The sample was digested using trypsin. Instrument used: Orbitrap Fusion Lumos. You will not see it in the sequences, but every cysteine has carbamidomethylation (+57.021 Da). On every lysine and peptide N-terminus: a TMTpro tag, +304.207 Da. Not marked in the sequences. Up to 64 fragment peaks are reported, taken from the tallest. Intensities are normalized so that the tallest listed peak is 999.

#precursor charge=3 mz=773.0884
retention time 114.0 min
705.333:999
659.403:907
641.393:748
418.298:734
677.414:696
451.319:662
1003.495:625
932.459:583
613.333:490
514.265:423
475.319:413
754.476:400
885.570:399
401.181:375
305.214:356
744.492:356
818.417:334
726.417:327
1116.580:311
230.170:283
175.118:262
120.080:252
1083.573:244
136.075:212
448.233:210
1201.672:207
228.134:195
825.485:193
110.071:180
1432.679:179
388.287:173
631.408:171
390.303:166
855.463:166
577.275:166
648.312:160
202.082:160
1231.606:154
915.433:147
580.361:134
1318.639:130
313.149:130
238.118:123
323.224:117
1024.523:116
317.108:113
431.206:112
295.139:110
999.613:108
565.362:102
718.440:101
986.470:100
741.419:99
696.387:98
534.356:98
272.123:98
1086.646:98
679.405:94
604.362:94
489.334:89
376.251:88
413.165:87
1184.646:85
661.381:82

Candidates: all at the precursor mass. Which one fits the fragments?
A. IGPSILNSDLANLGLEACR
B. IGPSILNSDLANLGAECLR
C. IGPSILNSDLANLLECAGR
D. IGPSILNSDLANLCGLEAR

Option B.

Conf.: 99%
Marked peaks:
175.118	y1+
202.082	int(NS)
228.134	int(LN)
305.214	tag ion
317.108	int(NSD)
390.303	a1+
418.298	b1+
431.206	y3-NH3+
448.233	y3+
475.319	b2+
577.275	y4+
631.408	a4+
641.393	b4-H2O+
648.312	y5+
659.403	b4+
705.333	y6+
754.476	b5-H2O+
818.417	y7+
885.570	b6+
915.433	y8-NH3+
932.459	y8+
986.470	y9-NH3+
999.613	b7+
1003.495	y9+
1086.646	b8+
1116.580	y10+
1184.646	b9-NH3+
1201.672	b9+
1231.606	y11+
1318.639	y12+
1432.679	y13+